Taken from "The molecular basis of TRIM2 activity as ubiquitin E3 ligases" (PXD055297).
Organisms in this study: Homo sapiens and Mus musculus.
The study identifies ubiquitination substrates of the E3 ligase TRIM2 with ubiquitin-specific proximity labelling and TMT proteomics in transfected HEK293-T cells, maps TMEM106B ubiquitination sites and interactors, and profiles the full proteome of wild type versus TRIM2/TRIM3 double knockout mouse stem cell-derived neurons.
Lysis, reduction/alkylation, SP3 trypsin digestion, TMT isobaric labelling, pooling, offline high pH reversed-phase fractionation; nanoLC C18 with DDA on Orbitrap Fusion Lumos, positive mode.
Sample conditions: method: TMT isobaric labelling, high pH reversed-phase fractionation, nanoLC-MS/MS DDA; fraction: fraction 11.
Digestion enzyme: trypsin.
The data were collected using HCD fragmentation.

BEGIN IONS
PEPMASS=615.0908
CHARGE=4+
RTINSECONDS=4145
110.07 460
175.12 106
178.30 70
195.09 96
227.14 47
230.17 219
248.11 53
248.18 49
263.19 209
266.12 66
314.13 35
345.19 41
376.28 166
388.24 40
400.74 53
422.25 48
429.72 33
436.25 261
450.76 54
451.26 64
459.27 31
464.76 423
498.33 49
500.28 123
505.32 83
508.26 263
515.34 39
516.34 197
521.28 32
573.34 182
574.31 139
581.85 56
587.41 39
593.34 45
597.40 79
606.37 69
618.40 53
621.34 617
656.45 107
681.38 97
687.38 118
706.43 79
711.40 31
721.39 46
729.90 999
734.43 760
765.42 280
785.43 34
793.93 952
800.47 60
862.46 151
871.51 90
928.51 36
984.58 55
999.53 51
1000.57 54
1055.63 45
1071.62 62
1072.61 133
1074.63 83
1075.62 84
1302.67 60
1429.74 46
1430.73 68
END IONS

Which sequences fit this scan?
[TMT6plex]-DYLLHGAPSEIREELEK[TMT6plex]
Confidence: very high, 99%

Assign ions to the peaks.
729.90 [y10++], 793.93 [y12++], 734.43 [b4], 621.34 [b3], 110.07 [immonium H], 464.76 [b6++], 765.42 [y11++], 508.26 [b2], 436.25 [b5++], 230.17 [intact tag], 573.34 [y7++], 376.28 [y1], 862.46 [y13++], 500.28 [b7++], 681.38 [y9++], 195.09 [int HG], 505.32 [y2], 706.43 [a4], 266.12 [int HGA], 618.40 [y3], 721.39 [y10-NH3++], 593.34 [a3], 928.51 [b6], 314.13 [int PSE]

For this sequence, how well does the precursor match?
m/z (calc) = 615.0902; error = +1.0 ppm.

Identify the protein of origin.
Divergent protein kinase domain 1A (Dipk1a, Q9D6I7, Mus musculus), residues 372 to 388.